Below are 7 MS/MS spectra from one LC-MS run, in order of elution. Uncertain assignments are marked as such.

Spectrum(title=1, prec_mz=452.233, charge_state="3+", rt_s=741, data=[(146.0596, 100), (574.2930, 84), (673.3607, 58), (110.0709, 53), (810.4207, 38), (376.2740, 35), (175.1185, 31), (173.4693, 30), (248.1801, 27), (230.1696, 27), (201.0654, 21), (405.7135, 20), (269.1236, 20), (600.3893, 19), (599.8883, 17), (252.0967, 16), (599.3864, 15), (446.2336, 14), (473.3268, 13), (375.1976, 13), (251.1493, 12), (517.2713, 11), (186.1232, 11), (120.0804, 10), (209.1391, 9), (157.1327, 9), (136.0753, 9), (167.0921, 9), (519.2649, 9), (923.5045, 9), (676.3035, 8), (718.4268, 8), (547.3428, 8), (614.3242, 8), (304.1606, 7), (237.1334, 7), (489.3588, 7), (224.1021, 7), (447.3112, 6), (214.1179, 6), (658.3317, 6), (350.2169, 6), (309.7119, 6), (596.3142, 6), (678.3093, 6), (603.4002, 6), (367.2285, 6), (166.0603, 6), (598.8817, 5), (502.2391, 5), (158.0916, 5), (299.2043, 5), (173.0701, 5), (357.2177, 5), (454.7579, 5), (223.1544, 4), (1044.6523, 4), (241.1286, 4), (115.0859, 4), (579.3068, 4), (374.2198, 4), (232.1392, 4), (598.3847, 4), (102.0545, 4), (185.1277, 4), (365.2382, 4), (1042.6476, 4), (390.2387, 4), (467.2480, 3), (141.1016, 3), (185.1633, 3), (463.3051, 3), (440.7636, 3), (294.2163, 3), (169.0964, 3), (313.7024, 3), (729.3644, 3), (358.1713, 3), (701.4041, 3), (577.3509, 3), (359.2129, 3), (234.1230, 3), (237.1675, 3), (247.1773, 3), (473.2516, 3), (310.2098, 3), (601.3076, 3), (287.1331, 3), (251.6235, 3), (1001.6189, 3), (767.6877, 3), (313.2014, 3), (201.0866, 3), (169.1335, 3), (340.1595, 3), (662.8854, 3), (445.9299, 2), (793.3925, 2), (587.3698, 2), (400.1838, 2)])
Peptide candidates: no confident match

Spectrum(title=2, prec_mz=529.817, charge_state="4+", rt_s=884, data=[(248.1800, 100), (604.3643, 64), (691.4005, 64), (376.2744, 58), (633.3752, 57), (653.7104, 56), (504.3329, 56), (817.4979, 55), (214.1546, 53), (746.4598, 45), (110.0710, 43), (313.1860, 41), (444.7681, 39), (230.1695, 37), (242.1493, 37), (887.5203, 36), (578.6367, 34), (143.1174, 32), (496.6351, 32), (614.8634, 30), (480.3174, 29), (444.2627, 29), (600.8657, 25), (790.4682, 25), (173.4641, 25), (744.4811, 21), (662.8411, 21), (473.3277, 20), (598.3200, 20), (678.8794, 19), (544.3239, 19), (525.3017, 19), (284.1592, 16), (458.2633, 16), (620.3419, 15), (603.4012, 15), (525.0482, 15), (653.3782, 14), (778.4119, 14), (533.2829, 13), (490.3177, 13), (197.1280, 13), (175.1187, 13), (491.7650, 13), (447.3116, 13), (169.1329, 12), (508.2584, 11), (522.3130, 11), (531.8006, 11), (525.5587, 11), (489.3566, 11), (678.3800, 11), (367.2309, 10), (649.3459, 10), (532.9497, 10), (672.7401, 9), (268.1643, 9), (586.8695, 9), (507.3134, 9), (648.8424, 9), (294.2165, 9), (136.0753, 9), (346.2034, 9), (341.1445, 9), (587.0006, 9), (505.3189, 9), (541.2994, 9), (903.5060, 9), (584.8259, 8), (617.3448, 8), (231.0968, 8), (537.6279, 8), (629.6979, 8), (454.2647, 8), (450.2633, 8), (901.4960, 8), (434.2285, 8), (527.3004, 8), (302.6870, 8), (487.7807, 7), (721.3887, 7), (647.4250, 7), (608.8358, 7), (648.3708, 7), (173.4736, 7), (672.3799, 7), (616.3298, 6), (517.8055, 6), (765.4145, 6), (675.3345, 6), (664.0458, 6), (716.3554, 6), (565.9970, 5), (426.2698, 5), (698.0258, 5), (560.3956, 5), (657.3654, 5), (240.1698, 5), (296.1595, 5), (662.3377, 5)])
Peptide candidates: {"(tmt)-K(tmt)WDSSPGRPSALK(tmt)": "probable"}
Modifications: a TMT 6/10/11-plex tag on the N-terminus, a TMT 6/10/11-plex tag on K1 and a TMT 6/10/11-plex tag on K13
Matched peaks:
230.1695 whole tag
294.2165 b1^2+
376.2744 y1
444.7681 b3^2+
458.2633 b8^3+
489.3566 y2
525.5587 p-NH3^4+
531.8006 b5^2+
560.3956 y3
608.8358 b7^2+
614.8634 y10^2+
647.4250 y4
672.3799 y11^2+
678.3800 b8-NH3^2+
744.4811 y5
765.4145 y12^2+

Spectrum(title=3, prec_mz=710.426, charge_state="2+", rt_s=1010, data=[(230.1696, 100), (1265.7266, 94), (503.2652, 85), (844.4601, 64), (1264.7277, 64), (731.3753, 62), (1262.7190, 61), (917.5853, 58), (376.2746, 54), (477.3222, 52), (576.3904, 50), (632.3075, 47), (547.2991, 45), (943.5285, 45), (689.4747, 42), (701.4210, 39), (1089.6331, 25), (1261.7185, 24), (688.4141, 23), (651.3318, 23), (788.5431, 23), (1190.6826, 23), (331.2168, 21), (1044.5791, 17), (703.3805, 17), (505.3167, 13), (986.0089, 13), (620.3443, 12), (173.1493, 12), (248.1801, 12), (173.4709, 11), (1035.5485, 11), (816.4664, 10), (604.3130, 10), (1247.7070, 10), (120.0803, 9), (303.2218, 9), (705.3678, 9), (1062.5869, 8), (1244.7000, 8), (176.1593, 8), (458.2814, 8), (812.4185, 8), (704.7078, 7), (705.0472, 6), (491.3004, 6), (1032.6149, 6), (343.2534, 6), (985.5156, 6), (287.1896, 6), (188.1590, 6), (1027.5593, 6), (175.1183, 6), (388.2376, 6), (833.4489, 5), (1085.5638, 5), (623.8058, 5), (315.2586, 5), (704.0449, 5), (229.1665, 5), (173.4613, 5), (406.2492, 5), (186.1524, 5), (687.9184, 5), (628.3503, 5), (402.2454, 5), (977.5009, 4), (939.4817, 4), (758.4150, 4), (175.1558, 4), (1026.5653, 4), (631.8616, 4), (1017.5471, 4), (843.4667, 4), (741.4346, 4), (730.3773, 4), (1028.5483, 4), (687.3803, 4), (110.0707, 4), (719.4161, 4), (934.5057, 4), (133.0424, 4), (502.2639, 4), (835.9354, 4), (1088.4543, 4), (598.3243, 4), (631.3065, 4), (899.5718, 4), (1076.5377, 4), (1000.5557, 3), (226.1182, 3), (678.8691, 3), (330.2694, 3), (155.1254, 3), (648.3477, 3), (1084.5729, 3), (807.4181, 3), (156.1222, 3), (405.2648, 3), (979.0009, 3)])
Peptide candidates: {"(tmt)-TGDEVIVTK(tmt)": "secure"}
Modifications: a TMT 6/10/11-plex tag on the N-terminus and a TMT 6/10/11-plex tag on K9
Matched peaks:
230.1696 whole tag
303.2218 a1
331.2168 b1
376.2746 y1
388.2376 b2
477.3222 y2
503.2652 b3
576.3904 y3
604.3130 a4
632.3075 b4
689.4747 y4
701.4210 p-H2O^2+
703.3805 a5
731.3753 b5
788.5431 y5
816.4664 a6
844.4601 b6
899.5718 y6-H2O
917.5853 y6
943.5285 b7
1026.5653 b8-H2O
1032.6149 y7
1044.5791 b8
1089.6331 y8

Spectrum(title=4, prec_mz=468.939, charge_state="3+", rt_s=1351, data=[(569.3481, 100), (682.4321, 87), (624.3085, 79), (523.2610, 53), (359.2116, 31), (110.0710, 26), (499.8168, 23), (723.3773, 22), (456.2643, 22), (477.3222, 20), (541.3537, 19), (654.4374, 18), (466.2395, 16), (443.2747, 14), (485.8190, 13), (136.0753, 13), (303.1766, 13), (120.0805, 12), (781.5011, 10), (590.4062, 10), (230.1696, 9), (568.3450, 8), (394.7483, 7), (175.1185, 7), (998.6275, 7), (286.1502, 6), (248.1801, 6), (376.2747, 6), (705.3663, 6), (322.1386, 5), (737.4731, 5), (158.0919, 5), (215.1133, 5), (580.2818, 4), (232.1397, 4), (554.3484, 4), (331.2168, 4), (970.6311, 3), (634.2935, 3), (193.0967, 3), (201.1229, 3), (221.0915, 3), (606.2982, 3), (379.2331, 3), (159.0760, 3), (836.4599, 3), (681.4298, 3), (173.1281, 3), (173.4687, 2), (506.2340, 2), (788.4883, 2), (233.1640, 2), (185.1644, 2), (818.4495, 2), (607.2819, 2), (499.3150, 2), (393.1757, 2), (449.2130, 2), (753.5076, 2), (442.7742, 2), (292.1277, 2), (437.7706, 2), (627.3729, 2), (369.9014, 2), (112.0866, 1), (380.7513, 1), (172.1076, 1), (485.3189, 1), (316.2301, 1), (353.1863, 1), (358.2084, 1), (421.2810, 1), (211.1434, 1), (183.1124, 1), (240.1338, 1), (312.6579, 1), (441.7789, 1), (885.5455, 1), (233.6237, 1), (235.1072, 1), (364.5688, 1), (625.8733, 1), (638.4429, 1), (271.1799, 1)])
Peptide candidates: {"(tmt)-EPLLVTGYAGR": "secure"}
Modifications: a TMT 6/10/11-plex tag on the N-terminus
Matched peaks:
112.0866 imm(R-NH3)
136.0753 imm(Y)
158.0919 y1-NH3
159.0760 int TG
173.1281 int VT-CO
175.1185 y1
183.1124 int VT-H2O
193.0967 int GY-CO
201.1229 int VT
211.1434 int PL
215.1133 y2-NH3
221.0915 int GY
230.1696 whole tag
232.1397 y2
233.6237 y4^2+
235.1072 int YA
286.1502 y3-NH3
292.1277 int GYA
303.1766 y3
312.6579 y6^2+
322.1386 int TGY
331.2168 a1
353.1863 y7-H2O^2+
359.2116 b1
393.1757 int TGYA
449.2130 y4-NH3
456.2643 b2
466.2395 y4
506.2340 y5-NH3
523.2610 y5
541.3537 a3
569.3481 b3
606.2982 y6-H2O
607.2819 y6-NH3
624.3085 y6
654.4374 a4
682.4321 b4
705.3663 y7-H2O
723.3773 y7
753.5076 a5
781.5011 b5
818.4495 y8-H2O
836.4599 y8

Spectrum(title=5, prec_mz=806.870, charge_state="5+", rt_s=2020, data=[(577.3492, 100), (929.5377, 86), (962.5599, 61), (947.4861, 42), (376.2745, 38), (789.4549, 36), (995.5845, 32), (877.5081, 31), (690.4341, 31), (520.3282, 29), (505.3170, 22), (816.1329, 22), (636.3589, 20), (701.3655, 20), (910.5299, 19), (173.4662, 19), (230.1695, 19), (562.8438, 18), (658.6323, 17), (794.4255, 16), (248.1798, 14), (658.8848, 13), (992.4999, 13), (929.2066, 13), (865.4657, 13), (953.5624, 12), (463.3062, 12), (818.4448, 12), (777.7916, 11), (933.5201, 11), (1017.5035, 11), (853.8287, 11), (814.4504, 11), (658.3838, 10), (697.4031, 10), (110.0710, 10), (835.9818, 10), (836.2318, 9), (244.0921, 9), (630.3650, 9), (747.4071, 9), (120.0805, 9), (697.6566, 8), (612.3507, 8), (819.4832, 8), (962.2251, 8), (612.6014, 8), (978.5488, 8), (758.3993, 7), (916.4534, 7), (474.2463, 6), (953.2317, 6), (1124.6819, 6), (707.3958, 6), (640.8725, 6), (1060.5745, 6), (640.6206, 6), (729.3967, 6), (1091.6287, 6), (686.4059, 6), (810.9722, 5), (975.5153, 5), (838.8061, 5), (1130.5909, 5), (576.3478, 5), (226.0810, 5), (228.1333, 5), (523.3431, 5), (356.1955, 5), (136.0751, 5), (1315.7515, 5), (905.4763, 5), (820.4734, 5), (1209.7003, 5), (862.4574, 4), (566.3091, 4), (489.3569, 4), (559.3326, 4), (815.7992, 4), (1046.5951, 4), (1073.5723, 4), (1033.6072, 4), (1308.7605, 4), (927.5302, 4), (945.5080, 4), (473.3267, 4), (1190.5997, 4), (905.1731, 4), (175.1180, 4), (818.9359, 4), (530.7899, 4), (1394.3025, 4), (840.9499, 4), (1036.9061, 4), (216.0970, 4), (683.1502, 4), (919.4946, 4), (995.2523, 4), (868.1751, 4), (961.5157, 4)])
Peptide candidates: {"(tmt)-ATLDK(tmt)HPQLDPAK(tmt)IDDIAVGVVLNELGGSK(tmt)": "secure"}
Modifications: a TMT 6/10/11-plex tag on the N-terminus, a TMT 6/10/11-plex tag on K5, a TMT 6/10/11-plex tag on K13 and a TMT 6/10/11-plex tag on K30
Matched peaks:
110.0710 imm(H)
216.0970 int NE-CO
226.0810 int NE-H2O
228.1333 int LN
230.1695 whole tag
244.0921 int NE
376.2745 y1
463.3062 y2
520.3282 y3
562.8438 b6^2+
577.3492 y4
612.3507 b4-H2O
630.3650 b4
690.4341 y5
777.7916 b15^3+
789.4549 b10^2+
816.1329 b16^3+
819.4832 y6
853.8287 b17^3+
877.5081 b18^3+
910.5299 b19^3+
929.5377 b20^3+
933.5201 y7
962.5599 b21^3+
995.5845 b22^3+
1046.5951 y8
1124.6819 b6
1315.7515 b18^2+

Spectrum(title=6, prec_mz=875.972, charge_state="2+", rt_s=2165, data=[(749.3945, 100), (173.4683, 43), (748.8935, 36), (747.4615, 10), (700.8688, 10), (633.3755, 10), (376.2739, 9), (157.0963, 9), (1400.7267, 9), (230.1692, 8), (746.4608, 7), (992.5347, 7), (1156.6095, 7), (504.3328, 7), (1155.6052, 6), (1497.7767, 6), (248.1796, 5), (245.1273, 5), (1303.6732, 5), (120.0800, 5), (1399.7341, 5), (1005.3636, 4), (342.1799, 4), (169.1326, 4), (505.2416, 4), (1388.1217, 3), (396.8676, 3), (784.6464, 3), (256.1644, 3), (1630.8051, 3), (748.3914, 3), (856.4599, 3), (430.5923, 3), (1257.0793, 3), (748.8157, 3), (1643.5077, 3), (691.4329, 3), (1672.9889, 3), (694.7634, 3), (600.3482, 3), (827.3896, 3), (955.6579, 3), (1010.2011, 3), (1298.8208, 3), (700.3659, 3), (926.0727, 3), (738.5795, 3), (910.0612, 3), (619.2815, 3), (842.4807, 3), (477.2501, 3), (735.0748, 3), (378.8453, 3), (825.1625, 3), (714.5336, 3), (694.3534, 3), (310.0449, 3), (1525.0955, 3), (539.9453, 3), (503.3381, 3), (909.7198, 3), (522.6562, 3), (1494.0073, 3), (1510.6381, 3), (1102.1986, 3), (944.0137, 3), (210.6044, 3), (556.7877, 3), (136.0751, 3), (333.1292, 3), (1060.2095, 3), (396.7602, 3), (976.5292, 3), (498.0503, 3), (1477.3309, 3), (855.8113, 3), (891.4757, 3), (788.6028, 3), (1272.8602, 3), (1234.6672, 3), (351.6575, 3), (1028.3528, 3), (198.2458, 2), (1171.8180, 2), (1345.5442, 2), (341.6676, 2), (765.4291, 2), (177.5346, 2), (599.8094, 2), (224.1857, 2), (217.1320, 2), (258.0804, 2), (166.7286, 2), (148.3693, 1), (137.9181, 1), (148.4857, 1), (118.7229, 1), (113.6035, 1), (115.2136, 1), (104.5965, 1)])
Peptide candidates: no peptide assigned

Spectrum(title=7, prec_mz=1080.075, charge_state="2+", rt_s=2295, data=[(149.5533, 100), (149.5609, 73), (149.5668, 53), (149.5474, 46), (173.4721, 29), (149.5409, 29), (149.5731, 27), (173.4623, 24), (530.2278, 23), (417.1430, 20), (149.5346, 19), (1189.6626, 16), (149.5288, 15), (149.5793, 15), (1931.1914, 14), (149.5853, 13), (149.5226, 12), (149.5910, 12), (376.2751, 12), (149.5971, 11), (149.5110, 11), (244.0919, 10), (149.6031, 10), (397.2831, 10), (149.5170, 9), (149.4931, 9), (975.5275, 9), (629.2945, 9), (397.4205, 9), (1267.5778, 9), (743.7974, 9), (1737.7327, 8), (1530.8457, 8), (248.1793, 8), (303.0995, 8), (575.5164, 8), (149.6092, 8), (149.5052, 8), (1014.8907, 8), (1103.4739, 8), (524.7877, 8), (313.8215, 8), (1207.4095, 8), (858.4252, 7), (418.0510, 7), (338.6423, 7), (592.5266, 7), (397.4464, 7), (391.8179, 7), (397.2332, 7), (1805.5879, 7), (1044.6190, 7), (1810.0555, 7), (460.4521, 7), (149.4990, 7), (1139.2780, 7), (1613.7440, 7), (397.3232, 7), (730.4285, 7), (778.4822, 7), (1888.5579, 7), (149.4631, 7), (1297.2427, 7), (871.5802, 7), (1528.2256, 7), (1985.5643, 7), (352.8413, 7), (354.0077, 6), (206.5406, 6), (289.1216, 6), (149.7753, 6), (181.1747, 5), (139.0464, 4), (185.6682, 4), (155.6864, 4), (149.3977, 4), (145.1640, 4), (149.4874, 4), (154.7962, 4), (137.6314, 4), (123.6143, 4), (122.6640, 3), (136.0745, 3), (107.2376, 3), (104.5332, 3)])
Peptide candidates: {"(ac)-MENLVDIITLDNLEQK(tmt)": "favoured"}
Matched peaks:
303.0995 b2
376.2751 y1
417.1430 b3
530.2278 b4
629.2945 b5
975.5275 y6
1189.6626 y8
1530.8457 y11

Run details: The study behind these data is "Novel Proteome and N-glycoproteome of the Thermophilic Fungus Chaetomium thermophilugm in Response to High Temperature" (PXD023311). Sample species: Thermochaetoides thermophila. Experimental condition: strain: CGMCC 3.17990; material: mycelium; medium: CCM medium; time: 3 days growth; temperature: 30, 50 and 55 °C mixed in one TMT set; fraction: 11. Protein cleavage by trypsin. The measurements used Q Exactive Plus as the mass spectrometer and HCD for fragmentation.